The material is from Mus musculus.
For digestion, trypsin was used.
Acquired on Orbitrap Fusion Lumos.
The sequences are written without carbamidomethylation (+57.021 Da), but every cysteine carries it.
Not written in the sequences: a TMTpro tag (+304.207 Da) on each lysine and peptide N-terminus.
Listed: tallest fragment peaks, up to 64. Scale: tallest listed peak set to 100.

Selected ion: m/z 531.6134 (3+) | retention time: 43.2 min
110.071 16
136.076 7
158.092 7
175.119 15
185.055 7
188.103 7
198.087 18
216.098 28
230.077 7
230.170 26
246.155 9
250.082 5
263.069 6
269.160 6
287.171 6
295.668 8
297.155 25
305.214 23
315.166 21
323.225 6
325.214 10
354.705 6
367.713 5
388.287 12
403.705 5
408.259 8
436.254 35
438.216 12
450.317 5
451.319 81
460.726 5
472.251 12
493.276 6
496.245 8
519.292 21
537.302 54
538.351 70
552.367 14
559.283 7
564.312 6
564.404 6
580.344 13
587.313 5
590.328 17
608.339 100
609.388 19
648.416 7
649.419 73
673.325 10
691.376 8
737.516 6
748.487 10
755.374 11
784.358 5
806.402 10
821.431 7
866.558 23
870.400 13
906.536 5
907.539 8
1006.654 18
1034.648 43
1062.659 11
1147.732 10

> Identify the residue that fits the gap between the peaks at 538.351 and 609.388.
A residue mass of 71.037, that of alanine (A), matches the observed gap of 71.037.

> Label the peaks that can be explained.
230.077 (DN internal), 263.069 (M[Oxidation]D internal), 305.214 (tag ion), 408.259 (a1+), 436.254 (b1+), 451.319 (y1+), 519.292 (b2-H2O+), 537.302 (b2+), 538.351 (y2+), 580.344 (a3+), 590.328 (b3-H2O+), 608.339 (b3+), 609.388 (y3+), 691.376 (b4-CH4SO+), 755.374 (b4+), 806.402 (b5-CH4SO+), 821.431 (y5-NH3+), 870.400 (b5+)

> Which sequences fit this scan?
1. MTAM[Oxidation]DNASK: 0.99

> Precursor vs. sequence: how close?
The calculated m/z comes out at 531.6138, for an error of -0.7 ppm.